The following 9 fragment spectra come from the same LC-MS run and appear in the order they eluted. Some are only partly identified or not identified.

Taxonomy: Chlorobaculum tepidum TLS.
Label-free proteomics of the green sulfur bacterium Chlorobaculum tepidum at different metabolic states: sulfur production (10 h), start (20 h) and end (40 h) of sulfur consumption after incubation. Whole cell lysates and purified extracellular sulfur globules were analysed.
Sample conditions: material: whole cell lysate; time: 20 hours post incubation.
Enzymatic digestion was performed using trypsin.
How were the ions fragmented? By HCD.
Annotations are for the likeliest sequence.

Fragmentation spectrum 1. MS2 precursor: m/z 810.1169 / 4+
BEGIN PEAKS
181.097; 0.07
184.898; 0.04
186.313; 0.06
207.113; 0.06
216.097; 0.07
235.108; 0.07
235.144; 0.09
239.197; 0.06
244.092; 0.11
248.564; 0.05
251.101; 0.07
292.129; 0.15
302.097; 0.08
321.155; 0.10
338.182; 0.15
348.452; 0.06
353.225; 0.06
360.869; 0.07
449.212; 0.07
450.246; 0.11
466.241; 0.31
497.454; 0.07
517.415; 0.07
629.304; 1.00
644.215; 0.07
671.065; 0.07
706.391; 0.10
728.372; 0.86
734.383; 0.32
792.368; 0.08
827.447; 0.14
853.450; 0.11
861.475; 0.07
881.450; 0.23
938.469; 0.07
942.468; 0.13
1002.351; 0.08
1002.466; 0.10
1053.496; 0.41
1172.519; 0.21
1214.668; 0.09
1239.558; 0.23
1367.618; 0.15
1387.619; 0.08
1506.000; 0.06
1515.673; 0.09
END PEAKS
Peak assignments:
y2+ +YR: 338.182
y3+ +Q: 466.241
y4+ +Y: 629.304
y5+ +V: 728.372
y6+ +V: 827.447
y7+ +D: 942.468
y9+ +DD: 1172.519
y12+ +GSA: 1387.619
b6+: 734.383
b7+ +F: 881.450
b8+ +G: 938.469
b9+ +D: 1053.496
b11+ +AD: 1239.558
b12+ +Q: 1367.618
y2-NH3+: 321.155
y3-NH3+: 449.212
b14-H2O++: 792.368
a6+: 706.391
a7+: 853.450
int FS-CO: 207.113
int GSA: 216.097
int FS: 235.108
int DQ: 244.092
int SY: 251.101
int YQ: 292.129
int DAD: 302.097
Plausible peptides:
  LRDVSYFGDADQFSFTGSADDDVVYQYR selected as M+1, near certain, 99%

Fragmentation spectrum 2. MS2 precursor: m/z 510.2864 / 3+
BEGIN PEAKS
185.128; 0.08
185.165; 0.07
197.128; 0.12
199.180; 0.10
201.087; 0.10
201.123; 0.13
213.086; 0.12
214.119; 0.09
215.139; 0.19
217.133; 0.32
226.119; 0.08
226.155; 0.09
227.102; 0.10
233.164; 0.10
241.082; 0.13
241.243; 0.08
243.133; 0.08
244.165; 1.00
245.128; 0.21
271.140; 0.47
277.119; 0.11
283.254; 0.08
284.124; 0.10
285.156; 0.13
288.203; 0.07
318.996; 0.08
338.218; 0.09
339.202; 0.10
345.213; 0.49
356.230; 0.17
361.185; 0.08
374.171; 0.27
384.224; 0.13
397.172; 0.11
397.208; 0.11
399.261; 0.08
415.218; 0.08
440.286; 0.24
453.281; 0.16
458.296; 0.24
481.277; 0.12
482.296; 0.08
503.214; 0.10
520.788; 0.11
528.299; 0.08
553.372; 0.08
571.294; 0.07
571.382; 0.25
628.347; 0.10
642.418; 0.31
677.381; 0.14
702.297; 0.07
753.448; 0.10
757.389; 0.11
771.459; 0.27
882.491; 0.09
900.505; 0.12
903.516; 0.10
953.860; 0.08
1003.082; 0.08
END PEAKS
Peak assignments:
y2+ +PK: 244.165
y3+ +T: 345.213
y4+ +L: 458.296
y5+ +L: 571.382
y6+ +A: 642.418
y7+ +E: 771.459
y8+ +E: 900.505
b2+ +VN: 214.119
b3+ +G: 271.140
b4+ +L: 384.224
b5+ +P: 481.277
b6+ +F: 628.347
b7+ +E: 757.389
y2-H2O+: 226.155
y4-H2O+: 440.286
y5-H2O+: 553.372
y7-H2O+: 753.448
y8-H2O+: 882.491
a4+: 356.230
a5+: 453.281
int AL: 185.128
int LT-H2O: 197.128
int EA: 201.087
int LT: 215.139
int PF-CO: 217.133
int PF: 245.128
int FE: 277.119
int NGL: 285.156
int PFE: 374.171
int ALLT: 399.261
int PFEE: 503.214
Plausible peptides:
  VNGLPFEEALLTPK selected as M+1, near certain, 99%

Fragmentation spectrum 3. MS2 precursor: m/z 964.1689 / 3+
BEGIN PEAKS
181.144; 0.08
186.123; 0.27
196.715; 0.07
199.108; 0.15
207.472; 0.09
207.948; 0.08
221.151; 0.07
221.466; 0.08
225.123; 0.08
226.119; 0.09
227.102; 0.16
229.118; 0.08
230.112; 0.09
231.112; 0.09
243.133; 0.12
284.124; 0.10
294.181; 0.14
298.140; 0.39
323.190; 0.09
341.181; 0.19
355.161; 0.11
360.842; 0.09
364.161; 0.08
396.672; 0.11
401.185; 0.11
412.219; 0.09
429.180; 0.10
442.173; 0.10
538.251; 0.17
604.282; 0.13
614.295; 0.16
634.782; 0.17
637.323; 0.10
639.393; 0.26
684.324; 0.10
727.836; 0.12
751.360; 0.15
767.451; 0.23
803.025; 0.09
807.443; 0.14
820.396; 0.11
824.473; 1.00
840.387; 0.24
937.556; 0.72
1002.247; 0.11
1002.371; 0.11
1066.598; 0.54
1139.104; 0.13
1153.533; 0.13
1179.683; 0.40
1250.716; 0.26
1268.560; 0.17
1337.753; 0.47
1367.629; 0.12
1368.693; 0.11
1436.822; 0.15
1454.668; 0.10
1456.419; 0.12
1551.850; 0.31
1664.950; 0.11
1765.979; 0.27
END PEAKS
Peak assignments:
y5+: 639.393
y6+ +Q: 767.451
y7+ +G: 824.473
y8+ +L: 937.556
y9+ +E: 1066.598
y10+ +L: 1179.683
y11+ +A: 1250.716
y12+ +S: 1337.753
y13+ +V: 1436.822
y14+ +D: 1551.850
y16+ +TI: 1765.979
b2+ +GK: 186.123
b4+ +PE: 412.219
b6+ +AM: 614.295
b8+ +PE: 840.387
b15++: 820.396
y7-NH3+: 807.443
b11-H2O++: 604.282
int PE-CO: 199.108
int LE-H2O: 225.123
int PE: 227.102
int ID: 229.118
int QT: 230.112
int LE: 243.133
int PEA: 298.140
int PEH: 364.161
int PEAM: 429.180
Plausible peptides:
  GKPEAMPEHFTIDVSALELGQTLHIR selected as M+1, near certain, 99%

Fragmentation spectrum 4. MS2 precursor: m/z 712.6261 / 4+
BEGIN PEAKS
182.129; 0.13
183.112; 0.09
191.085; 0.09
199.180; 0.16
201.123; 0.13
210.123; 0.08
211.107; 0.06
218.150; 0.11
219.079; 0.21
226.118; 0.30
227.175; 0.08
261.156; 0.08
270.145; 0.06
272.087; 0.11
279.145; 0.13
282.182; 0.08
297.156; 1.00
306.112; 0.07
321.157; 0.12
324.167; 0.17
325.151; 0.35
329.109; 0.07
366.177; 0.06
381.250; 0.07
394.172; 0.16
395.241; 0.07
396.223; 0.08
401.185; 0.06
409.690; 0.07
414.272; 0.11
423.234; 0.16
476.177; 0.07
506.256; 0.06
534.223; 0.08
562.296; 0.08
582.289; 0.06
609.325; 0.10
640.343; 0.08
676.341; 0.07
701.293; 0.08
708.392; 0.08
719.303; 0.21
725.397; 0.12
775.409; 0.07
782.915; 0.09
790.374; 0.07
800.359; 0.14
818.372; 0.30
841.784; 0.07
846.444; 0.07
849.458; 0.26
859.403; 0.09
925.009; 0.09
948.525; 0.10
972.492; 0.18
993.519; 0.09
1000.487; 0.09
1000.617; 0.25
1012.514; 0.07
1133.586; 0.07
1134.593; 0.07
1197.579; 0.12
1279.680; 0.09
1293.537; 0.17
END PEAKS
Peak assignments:
y2+ +AK: 218.150
y4+ +PV: 414.272
y8+: 849.458
y9+ +V: 948.525
y12+ +SMI: 1279.680
y12++: 640.343
y14++ +GL: 725.397
y15++ +D: 782.915
y24+++: 841.784
b4+: 325.151
b10+: 1000.487
y2-NH3+: 201.123
a4+: 297.156
a10+: 972.492
Plausible peptides:
  AN(-17.03)GVNPVEHVVALDGLSMIVHPSNPVAK, long shot, 25%
  ANGVN(-17.03)PVEHVVALDGLSMIVHPSNPVAK, long shot, 10%
  none of these, likely, 65%
The peaks do not settle the modification site.

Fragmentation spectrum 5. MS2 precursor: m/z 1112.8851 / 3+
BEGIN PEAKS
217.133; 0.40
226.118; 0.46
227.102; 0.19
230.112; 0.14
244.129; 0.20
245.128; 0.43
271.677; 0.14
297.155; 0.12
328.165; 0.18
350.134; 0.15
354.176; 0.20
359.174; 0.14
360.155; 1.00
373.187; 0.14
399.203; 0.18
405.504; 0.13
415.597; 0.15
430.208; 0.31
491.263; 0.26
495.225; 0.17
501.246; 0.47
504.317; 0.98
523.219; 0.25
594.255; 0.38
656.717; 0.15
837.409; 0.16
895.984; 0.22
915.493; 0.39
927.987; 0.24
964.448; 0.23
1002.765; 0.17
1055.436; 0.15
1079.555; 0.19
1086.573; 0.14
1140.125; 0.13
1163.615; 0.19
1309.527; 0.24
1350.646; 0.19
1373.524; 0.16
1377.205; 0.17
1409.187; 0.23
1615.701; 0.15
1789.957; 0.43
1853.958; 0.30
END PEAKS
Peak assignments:
y4+: 504.317
y10+: 1163.615
y17+: 1853.958
y25++: 1409.187
b3+ +AAT: 244.129
y8-CH4SO+: 915.493
y17-CH4SO+: 1789.957
y25-CH4SO++: 1377.205
b3-H2O+: 226.118
b4-H2O+: 297.155
b5-H2O+: 354.176
b6-H2O+: 501.246
int TAG: 230.112
int DYA: 350.134
int PFD: 360.155
int AGFP: 373.187
int PFDY: 523.219
int PFDYA: 594.255
Plausible peptides:
  AATAGFPFDYALQEPQLGTGHAIM(+15.99)QAEPFLK selected as M+1, toss-up, 60%
  none of these, toss-up, 40%

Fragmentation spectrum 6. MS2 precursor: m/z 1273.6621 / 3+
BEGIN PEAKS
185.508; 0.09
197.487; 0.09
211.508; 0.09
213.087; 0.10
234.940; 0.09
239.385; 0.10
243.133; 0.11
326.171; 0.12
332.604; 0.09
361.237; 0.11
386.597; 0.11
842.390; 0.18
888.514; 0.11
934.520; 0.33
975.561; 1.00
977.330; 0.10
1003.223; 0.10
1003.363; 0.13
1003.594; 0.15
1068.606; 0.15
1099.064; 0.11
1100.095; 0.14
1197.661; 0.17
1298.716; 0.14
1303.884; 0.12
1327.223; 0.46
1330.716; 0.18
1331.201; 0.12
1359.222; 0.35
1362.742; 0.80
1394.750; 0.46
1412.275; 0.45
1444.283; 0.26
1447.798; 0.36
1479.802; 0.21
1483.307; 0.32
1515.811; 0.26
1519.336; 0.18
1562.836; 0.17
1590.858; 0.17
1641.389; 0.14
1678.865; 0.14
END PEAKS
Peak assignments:
y8+: 888.514
y9+ +S: 975.561
y17++: 934.520
y20++ +ALM(+15.99): 1100.095
y25++: 1330.716
y26++ +G: 1359.222
y27++ +A: 1394.750
y28++ +V: 1444.283
y29++ +A: 1479.802
y25-CH4SO++: 1298.716
y26-CH4SO++: 1327.223
y27-CH4SO++: 1362.742
y28-CH4SO++: 1412.275
y29-CH4SO++: 1447.798
b2-H2O+: 213.087
b3-H2O+: 326.171
b9-H2O+: 842.390
Plausible peptides:
  ETLETGSAAAVAGGFTGVALM(+15.99)PNTRPVIDSPLGVAYIR selected as M+1, toss-up, 60%
  none of these, toss-up, 40%

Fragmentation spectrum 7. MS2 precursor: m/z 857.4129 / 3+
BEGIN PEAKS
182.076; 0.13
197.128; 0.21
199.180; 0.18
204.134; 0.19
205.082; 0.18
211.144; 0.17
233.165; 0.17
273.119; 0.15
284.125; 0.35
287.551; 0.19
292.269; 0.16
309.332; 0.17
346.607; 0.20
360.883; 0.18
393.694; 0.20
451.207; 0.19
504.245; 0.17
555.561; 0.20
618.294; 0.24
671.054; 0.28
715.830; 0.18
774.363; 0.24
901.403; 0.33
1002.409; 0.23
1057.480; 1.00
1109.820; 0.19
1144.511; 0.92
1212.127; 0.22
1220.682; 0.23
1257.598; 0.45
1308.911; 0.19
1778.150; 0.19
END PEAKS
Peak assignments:
y7+: 774.363
y10+ +PAD: 1057.480
y11+ +S: 1144.511
y12+ +L: 1257.598
b4+: 504.245
b5+ +N: 618.294
b7++ +PA: 393.694
b8+ +D: 901.403
b8++: 451.207
int PAD: 284.125
Plausible peptides:
  M(+15.99)KLDNPADVEALLSPADYSALIGE and a sodium ion in place of a proton (+21.982 Da), position not fixed by the fragments, toss-up, 40%
  none of these, toss-up, 60%

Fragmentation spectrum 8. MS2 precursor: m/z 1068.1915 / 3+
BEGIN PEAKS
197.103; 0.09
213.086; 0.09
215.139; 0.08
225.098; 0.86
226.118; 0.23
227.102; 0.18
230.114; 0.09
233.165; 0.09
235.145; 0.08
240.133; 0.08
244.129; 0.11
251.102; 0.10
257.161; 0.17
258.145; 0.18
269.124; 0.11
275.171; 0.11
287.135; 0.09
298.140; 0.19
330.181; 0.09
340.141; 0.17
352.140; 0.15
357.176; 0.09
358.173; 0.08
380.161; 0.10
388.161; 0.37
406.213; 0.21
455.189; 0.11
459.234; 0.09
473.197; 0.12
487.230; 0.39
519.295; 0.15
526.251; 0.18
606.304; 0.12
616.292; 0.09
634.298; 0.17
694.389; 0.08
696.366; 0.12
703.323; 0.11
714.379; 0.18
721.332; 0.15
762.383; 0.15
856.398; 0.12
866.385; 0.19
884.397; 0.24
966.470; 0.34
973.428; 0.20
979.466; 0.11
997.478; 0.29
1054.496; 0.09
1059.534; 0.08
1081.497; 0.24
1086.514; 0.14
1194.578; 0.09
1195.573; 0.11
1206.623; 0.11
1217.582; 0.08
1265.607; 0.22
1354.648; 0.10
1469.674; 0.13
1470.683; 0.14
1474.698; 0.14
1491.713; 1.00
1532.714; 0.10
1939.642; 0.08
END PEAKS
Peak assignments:
y2+ +QK: 275.171
y3+ +M: 406.213
y4+ +L: 519.295
y6+ +NE: 762.383
y8+ +GF: 966.470
y9+ +D: 1081.497
y10+ +L: 1194.578
y11+ +A: 1265.607
y13+ +PE: 1491.713
b2+ +HS: 225.098
b3+ +Y: 388.161
b4+ +V: 487.230
b5+ +F: 634.298
b6+ +S: 721.332
b7+ +Y: 884.397
b8+ +I: 997.478
b9+ +G: 1054.496
b12+ +TQA: 1354.648
b13+ +D: 1469.674
y2-H2O+: 257.161
y2-NH3+: 258.145
y13-NH3+: 1474.698
b5-H2O+: 616.292
b6-H2O+: 703.323
b7-H2O+: 866.385
b8-H2O+: 979.466
a2+: 197.103
a4+: 459.234
a5+: 606.304
a7+: 856.398
int PE: 227.102
int TQ: 230.114
int DK: 244.129
int SY: 251.102
int GTQ-H2O: 269.124
int GTQ: 287.135
int PEA: 298.140
int NEL: 357.176
int GTQA: 358.173
int PEALD: 526.251
y10+ isotope: 1195.573
b13+ isotope: 1470.683
Plausible peptides:
  HSYVFSYIGTQADKLPEALDGFNELMQK selected as M+1, near certain, 99%

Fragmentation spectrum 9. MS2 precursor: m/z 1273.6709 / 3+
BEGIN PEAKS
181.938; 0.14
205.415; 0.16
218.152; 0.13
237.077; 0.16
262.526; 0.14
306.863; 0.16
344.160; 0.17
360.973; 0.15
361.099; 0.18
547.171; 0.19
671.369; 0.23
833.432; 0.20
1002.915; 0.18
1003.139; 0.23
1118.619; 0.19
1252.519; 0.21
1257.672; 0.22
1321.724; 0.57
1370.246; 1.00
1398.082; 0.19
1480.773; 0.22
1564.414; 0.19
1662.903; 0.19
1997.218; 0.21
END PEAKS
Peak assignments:
y14+: 1662.903
y24++: 1321.724
y25++ +P: 1370.246
Plausible peptides:
  EGATPYTVLM(+15.99)PPPNVTGSLTLGHVLNHTLQDIFIR selected as M+1, toss-up, 60%
  none of these, toss-up, 40%